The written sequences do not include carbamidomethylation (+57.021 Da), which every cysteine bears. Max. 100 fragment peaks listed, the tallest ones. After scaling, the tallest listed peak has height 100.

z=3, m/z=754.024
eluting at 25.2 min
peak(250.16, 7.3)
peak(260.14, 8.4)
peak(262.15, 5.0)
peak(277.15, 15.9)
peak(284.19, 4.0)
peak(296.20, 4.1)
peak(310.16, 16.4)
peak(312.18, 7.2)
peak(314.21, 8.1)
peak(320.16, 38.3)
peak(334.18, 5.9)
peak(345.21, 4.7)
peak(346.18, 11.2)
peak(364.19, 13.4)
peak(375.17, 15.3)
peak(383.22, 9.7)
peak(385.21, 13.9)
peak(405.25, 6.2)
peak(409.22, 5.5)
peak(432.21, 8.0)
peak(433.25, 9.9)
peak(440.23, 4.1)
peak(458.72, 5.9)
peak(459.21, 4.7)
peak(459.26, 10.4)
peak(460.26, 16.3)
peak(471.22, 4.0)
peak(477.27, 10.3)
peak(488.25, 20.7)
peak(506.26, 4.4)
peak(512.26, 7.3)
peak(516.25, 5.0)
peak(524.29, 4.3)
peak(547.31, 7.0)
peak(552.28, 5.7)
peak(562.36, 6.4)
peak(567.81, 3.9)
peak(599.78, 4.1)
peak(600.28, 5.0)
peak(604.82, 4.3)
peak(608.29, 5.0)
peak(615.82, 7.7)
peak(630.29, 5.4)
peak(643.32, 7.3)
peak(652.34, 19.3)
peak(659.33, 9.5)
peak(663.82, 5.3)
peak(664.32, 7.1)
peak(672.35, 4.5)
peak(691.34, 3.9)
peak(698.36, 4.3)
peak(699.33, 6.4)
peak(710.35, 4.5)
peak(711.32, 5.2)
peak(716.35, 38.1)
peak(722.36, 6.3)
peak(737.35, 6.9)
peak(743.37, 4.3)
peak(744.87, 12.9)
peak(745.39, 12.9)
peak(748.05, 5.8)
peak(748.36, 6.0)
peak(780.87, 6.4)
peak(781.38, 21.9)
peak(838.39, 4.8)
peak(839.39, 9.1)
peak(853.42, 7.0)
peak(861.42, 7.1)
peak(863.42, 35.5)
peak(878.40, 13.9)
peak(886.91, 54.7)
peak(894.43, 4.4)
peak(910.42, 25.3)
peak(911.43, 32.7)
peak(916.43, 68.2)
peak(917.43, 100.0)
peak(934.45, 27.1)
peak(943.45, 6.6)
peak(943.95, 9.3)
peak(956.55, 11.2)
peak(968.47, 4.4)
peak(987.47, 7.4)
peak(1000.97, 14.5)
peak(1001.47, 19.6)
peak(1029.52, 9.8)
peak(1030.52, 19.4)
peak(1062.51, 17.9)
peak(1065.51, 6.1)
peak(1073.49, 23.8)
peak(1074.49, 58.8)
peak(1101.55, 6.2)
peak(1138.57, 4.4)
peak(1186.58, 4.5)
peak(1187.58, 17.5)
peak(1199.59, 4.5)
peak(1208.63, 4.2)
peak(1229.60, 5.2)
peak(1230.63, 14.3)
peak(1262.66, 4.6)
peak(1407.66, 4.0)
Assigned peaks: y2 = 312.18 | y3 = 383.22 | y5 = 659.33 | y6 = 716.35 | y7 = 863.42 | y7²⁺ = 432.21 | y8 = 934.45 | y9 = 1062.51 | y11²⁺ = 737.35 | y12²⁺ = 780.87 | y13²⁺ = 838.39 | y14²⁺ = 886.91 | y15²⁺ = 943.45 | y16²⁺ = 1000.97 | b2 = 260.14 | b3 = 375.17 | b4 = 488.25 | b9²⁺ = 599.78 | b10²⁺ = 663.82 | b11²⁺ = 699.33 | y8-NH3 = 917.43 | y14-NH3²⁺ = 878.40 | b4-NH3 = 471.22 | b9²⁺+i = 600.28 | b10²⁺+i = 664.32 | y15²⁺+i = 943.95 | y16²⁺+i = 1001.47
Sequence: MKDLPDSGK(bio)QAFGFEAHR (fairly high)
Formula: C99H150N28O29S2
Monoisotopic mass: 2259.0565 Da
Share of listed intensity explained: 38%
Bonds covered: 13 of 17
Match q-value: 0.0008
Organism: Myxococcus xanthus
Precursor neutral mass: 2259.050 Da
Residues the ladder does not order: M1-K2, G8-K9, F14-E15, H17-R18

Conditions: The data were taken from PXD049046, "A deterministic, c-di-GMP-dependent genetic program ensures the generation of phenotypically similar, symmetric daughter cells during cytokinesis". Species of origin: Myxococcus xanthus. Sample conditions: material: cells; treatment: biotin 100 µM and cephalexin 35 µg/ml; time: 4 h; medium: 1% CTT liquid medium; extract: streptavidin enrichment of biotinylated proteins, on-bead tryptic digest. Proteins were proteolysed with trypsin. Fragmentation: HCD; instrument: Orbitrap Exploris 480.